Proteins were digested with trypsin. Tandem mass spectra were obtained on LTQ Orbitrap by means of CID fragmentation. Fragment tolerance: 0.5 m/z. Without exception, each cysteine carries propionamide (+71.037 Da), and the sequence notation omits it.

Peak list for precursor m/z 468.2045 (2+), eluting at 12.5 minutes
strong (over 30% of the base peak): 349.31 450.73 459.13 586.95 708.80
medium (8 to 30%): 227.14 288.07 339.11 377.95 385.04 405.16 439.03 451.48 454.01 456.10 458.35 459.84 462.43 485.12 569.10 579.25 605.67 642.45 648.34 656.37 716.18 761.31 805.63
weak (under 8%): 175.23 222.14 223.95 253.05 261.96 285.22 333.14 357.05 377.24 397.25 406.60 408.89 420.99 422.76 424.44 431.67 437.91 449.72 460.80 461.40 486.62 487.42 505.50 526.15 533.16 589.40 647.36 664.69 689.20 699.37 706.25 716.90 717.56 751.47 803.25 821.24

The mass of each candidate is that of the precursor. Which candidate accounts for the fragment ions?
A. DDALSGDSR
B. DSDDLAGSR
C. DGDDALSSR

Best fit: C
Matched b and y ion counts: 4 for A, 3 for B and 9 for C.

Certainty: 99%
Ions assigned:
y1	175.23
b3	288.07
y3	349.31
b4-H2O	385.04
b5-H2O	456.10
p-H2O++	459.13
y4	462.43
b6-H2O	569.10
b6	586.95
y6	648.34
b7-H2O	656.37
b8	761.31